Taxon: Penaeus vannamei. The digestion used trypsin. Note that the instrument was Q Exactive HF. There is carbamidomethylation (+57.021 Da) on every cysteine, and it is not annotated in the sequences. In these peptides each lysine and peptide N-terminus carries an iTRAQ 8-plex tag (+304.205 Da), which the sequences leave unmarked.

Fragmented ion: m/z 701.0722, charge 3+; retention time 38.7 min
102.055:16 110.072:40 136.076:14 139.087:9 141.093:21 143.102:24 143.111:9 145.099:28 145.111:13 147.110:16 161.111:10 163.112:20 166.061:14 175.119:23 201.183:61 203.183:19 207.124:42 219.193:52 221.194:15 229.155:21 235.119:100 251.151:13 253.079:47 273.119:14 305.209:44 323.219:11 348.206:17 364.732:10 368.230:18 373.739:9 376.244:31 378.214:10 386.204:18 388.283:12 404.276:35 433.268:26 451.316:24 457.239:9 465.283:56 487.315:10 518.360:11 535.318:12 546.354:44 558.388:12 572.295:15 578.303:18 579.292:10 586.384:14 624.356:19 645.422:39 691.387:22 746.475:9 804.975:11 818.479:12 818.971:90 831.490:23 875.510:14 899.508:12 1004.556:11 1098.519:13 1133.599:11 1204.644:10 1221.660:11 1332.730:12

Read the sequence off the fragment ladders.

The precursor at m/z 701.0722, charge 3+, has a neutral mass of 2100.195 Da.

The b series goes from the N-terminus, and its starting value is a proton (1.007):
b1 376.244: +375.237 = A with the terminal +304.21
b2 433.268: +57.024 = G
b3 546.354: +113.086 = L/I
b4 645.422: +99.068 = V
b5 746.475: +101.053 = T
b6 875.510: +129.035 = E
b7 1004.556: +129.046 = E
b8 1133.599: +129.043 = E
b9 1204.644: +71.045 = A
Final b -> MH+ less water: 878.55 = residues not identified by this step

Partial sequence: AGLVTEEEA(878.55 Da). L is written for L/I.

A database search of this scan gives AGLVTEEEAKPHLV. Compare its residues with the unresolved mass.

Gap 878.55 -> K[+304.2054]PHLV (878.564)
The whole peptide comes to 2100.204 Da, against 2100.195 measured.

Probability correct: 99%
Labelled peaks:
y3 368.23
y4 465.28
b1 376.24
b2 433.27
b3 546.35
b4 645.42
b5 746.48
b6 875.51
b7 1004.56
b8 1133.60
b9 1204.64
b10²⁺ 818.97
a3 518.36
int(PHL) 348.21
imm(E) 102.06
imm(H) 110.07